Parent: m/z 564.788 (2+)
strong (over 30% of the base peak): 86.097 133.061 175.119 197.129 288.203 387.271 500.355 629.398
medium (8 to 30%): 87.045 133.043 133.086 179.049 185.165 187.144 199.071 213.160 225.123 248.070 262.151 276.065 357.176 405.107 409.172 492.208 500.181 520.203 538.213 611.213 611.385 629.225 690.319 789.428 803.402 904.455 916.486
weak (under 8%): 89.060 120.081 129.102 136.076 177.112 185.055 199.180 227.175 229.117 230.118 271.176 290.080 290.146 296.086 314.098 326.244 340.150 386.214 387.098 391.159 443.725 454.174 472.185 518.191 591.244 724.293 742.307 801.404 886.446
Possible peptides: {"[-17.0265]-QLDC[+57.0215]ELVIR": 0.50, "[-17.0265]-QLDC[+57.0215]EIVIR": 0.50}
I/L variants: identical fragment masses.
Marked peaks for the first candidate:
  288.203 y2
  629.398 y5
  387.271 y3
  175.119 y1
  500.355 y4
  86.097 imm. L/I
  197.129 a2
  500.181 b4
  789.428 y6
  276.065 int. DC[+57.0215]
  904.455 y7
  405.107 int. DC[+57.0215]E
  248.070 int. DC[+57.0215]-CO
  225.123 b2
  213.160 int. LV
  611.213 b5-H2O
  185.165 int. LV-CO
  629.225 b5
  611.385 y5-H2O
  133.043 imm. C(cam)
  886.446 y7-H2O
  340.150 b3
  472.185 a4
  271.176 y2-NH3
  326.244 int. LVI
  290.080 int. C[+57.0215]E
  386.214 y6-H2O^2+
  387.098 int. DC[+57.0215]E-H2O
  724.293 b6-H2O
  443.725 y7-H2O^2+
  742.307 b6
  518.191 int. LDC[+57.0215]E
  229.117 int. LD

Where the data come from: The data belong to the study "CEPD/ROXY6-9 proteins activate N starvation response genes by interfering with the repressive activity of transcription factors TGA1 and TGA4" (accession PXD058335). The sample was sourced from Arabidopsis thaliana. For digestion, trypsin was used. The peptides were measured on Q Exactive HF. The software merged each recognised isotope cluster into one peak at charge 1.